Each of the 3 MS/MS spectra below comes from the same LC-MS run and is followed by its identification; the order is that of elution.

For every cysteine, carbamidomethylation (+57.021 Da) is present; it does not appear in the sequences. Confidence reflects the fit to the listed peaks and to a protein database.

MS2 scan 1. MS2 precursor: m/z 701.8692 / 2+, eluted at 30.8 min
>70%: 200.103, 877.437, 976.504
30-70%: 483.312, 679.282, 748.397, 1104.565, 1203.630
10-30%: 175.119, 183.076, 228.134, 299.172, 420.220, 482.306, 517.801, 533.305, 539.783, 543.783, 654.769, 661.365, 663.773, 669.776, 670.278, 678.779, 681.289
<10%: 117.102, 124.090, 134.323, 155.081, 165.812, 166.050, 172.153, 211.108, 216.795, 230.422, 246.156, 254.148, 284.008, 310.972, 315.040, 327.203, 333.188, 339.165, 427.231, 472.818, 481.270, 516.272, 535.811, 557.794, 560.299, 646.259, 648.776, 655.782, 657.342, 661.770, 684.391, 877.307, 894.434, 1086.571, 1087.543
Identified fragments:
- 200.103: b2
- 976.504: y9
- 877.437: y8
- 1104.565: y10
- 1203.630: y11
- 748.397: y7
- 228.134: int QV
- 183.076: b2-NH3
- 299.172: b3
- 420.220: y4
- 533.305: y5
- 661.365: y6
- 175.119: y1
- 543.783: y10-H2O^2
- 1087.543: y10-NH3
- 657.342: y12-H2O^2
- 333.188: y3
- 327.203: int VQV
- 516.272: y5-NH3
- 427.231: b4
- 246.156: y2
Assignment: AQVQVESQLSSAR, confident

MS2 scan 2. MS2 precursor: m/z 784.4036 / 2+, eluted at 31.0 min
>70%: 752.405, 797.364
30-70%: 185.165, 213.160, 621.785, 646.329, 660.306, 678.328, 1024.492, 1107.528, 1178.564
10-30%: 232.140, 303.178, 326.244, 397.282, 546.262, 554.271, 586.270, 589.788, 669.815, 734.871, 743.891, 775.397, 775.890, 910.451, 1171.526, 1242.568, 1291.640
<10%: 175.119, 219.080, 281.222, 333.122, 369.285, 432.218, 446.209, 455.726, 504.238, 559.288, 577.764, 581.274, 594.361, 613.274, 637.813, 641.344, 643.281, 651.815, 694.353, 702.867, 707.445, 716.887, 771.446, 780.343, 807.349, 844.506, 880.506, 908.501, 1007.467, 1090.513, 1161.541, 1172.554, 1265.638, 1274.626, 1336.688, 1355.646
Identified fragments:
- 797.364: y7
- 752.405: p-CH4SO^2
- 213.160: b2
- 660.306: y6
- 678.328: y12^2
- 1024.492: y9
- 646.329: y12-CH4SO^2
- 185.165: a2
- 1107.528: y10-CH4SO
- 621.785: y11^2
- 1178.564: y11-CH4SO
- 589.788: y11-CH4SO^2
- 775.890: p-NH3^2
- 303.178: y3
- 326.244: b3
- 910.451: y8
- 546.262: y5
- 1242.568: y11
- 1171.526: y10
- 586.270: y10^2
- 734.871: y13^2
- 554.271: y10-CH4SO^2
- 775.397: p-H2O^2
- 232.140: y2
- 397.282: b4
- 669.815: y12-NH3^2
- 432.218: y4
- 908.501: b8
- 1355.646: y12
- 175.119: y1
- 643.281: y6-NH3
- 1007.467: y9-NH3
- 702.867: y13-CH4SO^2
- 613.274: y11-NH3^2
- 707.445: b7-CH4SO
- 1265.638: b11
- 771.446: b7
- 844.506: b8-CH4SO
- 446.209: int LAM(ox)N
- 780.343: y7-NH3
- 219.080: int AM(ox)
- 594.361: b6-CH4SO
- 880.506: a8
- 504.238: y9-NH3^2
- 455.726: y8^2
- 333.122: int AM(ox)N
- 369.285: a4
Assignment: VLLAM(ox)NLHNNEAGR, confident

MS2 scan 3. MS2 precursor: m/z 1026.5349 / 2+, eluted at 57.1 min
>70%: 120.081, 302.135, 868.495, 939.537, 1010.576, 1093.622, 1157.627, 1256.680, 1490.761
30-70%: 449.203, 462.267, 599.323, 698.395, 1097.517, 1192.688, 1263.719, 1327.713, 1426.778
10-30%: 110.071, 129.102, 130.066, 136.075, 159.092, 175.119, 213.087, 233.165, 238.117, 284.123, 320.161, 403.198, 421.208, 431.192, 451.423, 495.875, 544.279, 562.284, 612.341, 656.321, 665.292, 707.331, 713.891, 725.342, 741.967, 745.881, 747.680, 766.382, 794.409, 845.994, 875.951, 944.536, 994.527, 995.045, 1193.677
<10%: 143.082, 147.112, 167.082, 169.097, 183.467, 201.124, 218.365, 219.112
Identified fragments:
- 868.495: y8
- 1010.576: y10
- 120.081: imm F
- 1490.761: y14
- 939.537: y9
- 302.135: b3
- 1256.680: y12
- 599.323: y5
- 449.203: b4
- 462.267: y4
- 1327.713: y13
- 1426.778: y14-CH4SO
- 698.395: y6
- 1263.719: y13-CH4SO
- 421.208: a4
- 175.119: y1
- 136.075: imm Y
- 284.123: b3-H2O
- 562.284: b5
- 544.279: b5-H2O
- 431.192: b4-H2O
- 994.527: p-CH4SO^2
- 213.087: b2-H2O
- 725.342: b6
- 110.071: imm H
- 707.331: b6-H2O
- 320.161: int TAF
- 201.124: int VT
- 219.112: int AF
- 143.082: int AA
Assignment: ETAFIYAVM(ox)AAGLVHSVTR, confident

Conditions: The sample was prepared from Homo sapiens. Peptides were generated by digestion with trypsin. Note that fragmentation was by HCD.